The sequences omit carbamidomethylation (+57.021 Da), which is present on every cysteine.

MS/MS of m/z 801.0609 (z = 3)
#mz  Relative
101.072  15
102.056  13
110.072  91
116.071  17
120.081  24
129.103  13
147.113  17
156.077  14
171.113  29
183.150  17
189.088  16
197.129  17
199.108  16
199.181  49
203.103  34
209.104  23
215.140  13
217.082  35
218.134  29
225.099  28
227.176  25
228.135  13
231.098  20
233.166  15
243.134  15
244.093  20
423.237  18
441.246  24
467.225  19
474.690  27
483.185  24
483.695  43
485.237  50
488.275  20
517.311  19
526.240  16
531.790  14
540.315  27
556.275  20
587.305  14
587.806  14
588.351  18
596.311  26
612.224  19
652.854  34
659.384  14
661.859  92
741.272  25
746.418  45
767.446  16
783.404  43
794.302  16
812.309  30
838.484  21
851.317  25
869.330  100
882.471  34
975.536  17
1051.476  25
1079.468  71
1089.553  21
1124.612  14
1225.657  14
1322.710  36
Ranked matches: {"TEDHEEAGPLPTK(gg)VNLAHSEI": "99%"}
Chemical formula: C102H161N29O38 | Mass error: +2.1 ppm | From protein: Transmembrane protein 59 (TMEM59, Q9BXS4) | Taxon: Homo sapiens
Fragment ions: 485.237 is y4 | 556.275 is y5 | 783.404 is y7 | 882.471 is y8 | 1124.612 is y9 | 1225.657 is y10 | 1322.710 is y11 | 661.859 is y11 2+ | 231.098 is b2 | 483.185 is b4 | 612.224 is b5 | 741.272 is b6 | 812.309 is b7 | 869.330 is b8 | 483.695 is b9 2+ | 1079.468 is b10 | 243.134 is y2-H2O | 467.225 is y4-H2O | 652.854 is y11-H2O 2+ | 794.302 is b7-H2O | 851.317 is b8-H2O | 474.690 is b9-H2O 2+ | 203.103 is a2 | 1051.476 is a10 | 171.113 is int(PT-CO) | 189.088 is int(SE-CO) | 199.108 is int(PT) | 209.104 is int(AH) | 217.082 is int(SE) | 225.099 is int(HS) | 228.135 is int(NL) | 423.237 is int(PTK(gg)-H2O) | 441.246 is int(PTK(gg)) | 540.315 is int(PTK(gg)V) | 767.446 is int(PTK(gg)VNL) | 102.056 is immonium E | 110.072 is immonium H

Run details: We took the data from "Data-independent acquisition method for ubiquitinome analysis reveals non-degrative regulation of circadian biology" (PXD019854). organism=Homo sapiens. The sample: strain: U2OS; material: cells; treatment: MG132 (proteasome inhibitor); dose: 10 µM; time: 4 h; medium: DMEM with 10% fetal bovine serum; extract: diGly (K-ε-GG) antibody enrichment; fraction: pool P2. The digest was prepared with trypsin. Instrument = Q Exactive; fragmentation = HCD.